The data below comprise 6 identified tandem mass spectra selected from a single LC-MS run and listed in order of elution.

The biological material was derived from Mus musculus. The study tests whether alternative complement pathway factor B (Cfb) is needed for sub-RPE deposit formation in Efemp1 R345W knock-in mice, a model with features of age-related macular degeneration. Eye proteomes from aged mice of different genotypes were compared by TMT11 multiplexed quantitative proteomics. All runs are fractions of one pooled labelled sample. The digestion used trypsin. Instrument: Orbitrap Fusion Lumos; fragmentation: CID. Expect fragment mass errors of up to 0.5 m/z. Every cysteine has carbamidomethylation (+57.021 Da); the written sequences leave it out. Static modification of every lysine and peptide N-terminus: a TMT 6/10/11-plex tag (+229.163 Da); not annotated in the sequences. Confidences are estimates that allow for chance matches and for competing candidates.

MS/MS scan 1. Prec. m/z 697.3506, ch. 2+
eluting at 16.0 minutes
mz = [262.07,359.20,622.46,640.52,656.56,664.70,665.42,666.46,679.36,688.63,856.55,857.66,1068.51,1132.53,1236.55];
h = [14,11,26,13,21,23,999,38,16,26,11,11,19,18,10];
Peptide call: EIQQQM[Oxidation]ESR
Posterior probability: 90%
Could also be: none
Cleavages seen: 3 of 8; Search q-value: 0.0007; Protein: Kinesin-like protein KIF3B (Kif3b, Q61771)
Fragment annotation: 262.07 is y2, 359.20 is b1, 856.55 is b5, 1132.53 is b7

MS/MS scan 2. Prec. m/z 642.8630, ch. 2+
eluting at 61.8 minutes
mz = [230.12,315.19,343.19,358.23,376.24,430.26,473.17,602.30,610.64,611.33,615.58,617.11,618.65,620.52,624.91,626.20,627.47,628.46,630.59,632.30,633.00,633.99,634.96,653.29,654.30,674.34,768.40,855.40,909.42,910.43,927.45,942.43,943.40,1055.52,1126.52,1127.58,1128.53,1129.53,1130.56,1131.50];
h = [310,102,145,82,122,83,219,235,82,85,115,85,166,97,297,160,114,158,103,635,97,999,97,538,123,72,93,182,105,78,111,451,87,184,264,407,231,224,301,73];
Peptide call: LSSDYNK
Posterior probability: 99%
Could also be: none
Cleavages seen: 5 of 6; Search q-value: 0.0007
Fragment annotation: 376.24 is y1, 653.29 is y3, 768.40 is y4, 855.40 is y5, 942.43 is y6, 343.19 is b1, 430.26 is b2, 632.30 is b4, 909.42 is b6, 358.23 is y1-H2O, 473.17 is y2-NH3, 315.19 is a1, 633.99 is parent-H2O 2+, 654.30 is y3 isotope, 910.43 is b6 isotope, 943.40 is y6 isotope

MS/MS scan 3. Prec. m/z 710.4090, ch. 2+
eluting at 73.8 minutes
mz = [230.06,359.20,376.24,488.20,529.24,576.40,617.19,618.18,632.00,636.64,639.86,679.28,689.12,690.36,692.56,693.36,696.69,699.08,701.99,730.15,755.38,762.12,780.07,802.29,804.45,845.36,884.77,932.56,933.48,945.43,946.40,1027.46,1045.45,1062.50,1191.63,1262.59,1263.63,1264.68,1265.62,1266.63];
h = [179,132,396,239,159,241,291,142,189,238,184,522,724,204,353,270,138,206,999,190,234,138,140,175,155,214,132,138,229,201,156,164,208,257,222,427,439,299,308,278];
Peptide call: EEENLTVK
Posterior probability: 99%
Could also be: none
Cleavages seen: 6 of 7; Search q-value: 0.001; Protein: Protein RRP5 homolog (Pdcd11, Q6NS46)
Fragment annotation: 376.24 is y1, 576.40 is y3, 932.56 is y6, 359.20 is b1, 488.20 is b2, 617.19 is b3, 945.43 is b6, 1027.46 is b7-NH3, 618.18 is b3 isotope, 946.40 is b6 isotope

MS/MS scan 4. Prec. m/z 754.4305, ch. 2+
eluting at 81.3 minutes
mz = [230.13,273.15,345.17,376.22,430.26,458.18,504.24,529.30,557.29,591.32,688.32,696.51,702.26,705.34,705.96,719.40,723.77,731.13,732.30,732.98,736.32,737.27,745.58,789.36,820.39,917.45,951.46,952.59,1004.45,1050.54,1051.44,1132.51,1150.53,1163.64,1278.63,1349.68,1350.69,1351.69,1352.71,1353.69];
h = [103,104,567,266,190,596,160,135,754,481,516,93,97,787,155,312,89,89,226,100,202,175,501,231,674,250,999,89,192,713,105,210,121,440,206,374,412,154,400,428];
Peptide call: DIVMTQSQK
Posterior probability: 99%
Could also be: none
Cleavages seen: 8 of 8; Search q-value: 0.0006
Fragment annotation: 376.22 is y1, 504.24 is y2, 591.32 is y3, 719.40 is y4, 820.39 is y5, 951.46 is y6, 1050.54 is y7, 1163.64 is y8, 345.17 is b1, 458.18 is b2, 557.29 is b3, 688.32 is b4, 789.36 is b5, 917.45 is b6, 1004.45 is b7, 1132.51 is b8, 702.26 is y4-NH3, 430.26 is a2, 529.30 is a3, 745.58 is parent-H2O 2+, 952.59 is y6 isotope, 1051.44 is y7 isotope

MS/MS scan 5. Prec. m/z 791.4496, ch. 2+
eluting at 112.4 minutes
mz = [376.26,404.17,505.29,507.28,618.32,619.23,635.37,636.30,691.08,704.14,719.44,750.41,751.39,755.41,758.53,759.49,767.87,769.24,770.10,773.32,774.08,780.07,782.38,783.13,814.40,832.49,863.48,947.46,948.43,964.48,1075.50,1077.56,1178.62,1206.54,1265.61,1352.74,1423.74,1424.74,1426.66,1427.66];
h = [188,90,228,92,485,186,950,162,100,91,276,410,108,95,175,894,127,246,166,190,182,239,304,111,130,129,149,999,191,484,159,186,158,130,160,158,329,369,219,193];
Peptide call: SSTITIDQMK
Posterior probability: 99%
Could also be: none
Cleavages seen: 9 of 9; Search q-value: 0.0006; Protein: Programmed cell death protein 4 (Pdcd4, Q61823)
Fragment annotation: 507.28 is y2, 635.37 is y3, 750.41 is y4, 863.48 is y5, 964.48 is y6, 1077.56 is y7, 1178.62 is y8, 1265.61 is y9, 404.17 is b2, 505.29 is b3, 618.32 is b4, 719.44 is b5, 832.49 is b6, 947.46 is b7, 1075.50 is b8, 1206.54 is b9, 814.40 is b6-H2O, 376.26 is y1 or a2, 782.38 is parent-H2O 2+, 619.23 is b4 isotope, 636.30 is y3 isotope, 751.39 is y4 isotope, 948.43 is b7 isotope

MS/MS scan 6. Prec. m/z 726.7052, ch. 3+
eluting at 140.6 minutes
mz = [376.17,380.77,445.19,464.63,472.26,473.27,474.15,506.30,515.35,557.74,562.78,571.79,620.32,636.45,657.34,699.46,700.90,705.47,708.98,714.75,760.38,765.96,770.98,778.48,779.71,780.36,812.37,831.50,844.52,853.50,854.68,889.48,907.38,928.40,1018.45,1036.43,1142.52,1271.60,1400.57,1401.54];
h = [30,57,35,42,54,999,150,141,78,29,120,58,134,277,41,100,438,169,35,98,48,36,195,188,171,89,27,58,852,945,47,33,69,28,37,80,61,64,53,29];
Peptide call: LMHMADTIEEGTM[Oxidation]PK
Posterior probability: 99%
Could also be: none
Cleavages seen: 8 of 14; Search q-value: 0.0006; Protein: Guanine nucleotide-binding protein G(t) subunit alpha-1 (Gnat1, P20612)
Fragment annotation: 376.17 is y1, 473.27 is y2, 620.32 is y3, 778.48 is y5, 907.38 is y6, 1036.43 is y7, 928.40 is b6, 464.63 is b6 2+, 515.35 is b7 2+, 1142.52 is b8, 571.79 is b8 2+, 1271.60 is b9, 636.45 is b9 2+, 1400.57 is b10, 700.90 is b10 2+, 780.36 is b12 2+, 853.50 is b13 2+, 760.38 is y5-H2O, 889.48 is y6-H2O, 1018.45 is y7-H2O, 506.30 is b7-H2O 2+, 562.78 is b8-H2O 2+, 770.98 is b12-H2O 2+, 844.52 is b13-H2O 2+ or y13-NH3 2+, 1401.54 is b10 isotope